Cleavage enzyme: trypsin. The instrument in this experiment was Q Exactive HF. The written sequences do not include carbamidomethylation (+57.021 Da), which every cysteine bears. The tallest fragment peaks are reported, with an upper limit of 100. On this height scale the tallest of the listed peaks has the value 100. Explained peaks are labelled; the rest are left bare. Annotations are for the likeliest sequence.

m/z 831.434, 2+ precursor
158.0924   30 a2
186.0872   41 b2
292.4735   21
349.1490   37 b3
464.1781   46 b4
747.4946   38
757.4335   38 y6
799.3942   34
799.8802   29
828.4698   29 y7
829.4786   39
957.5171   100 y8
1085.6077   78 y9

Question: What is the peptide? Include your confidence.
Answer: NAYDIKEAQVNQIR - 0.99

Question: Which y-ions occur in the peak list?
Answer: y6, y7, y8 and y9.

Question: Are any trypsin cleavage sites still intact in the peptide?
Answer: After K6; 1 in total.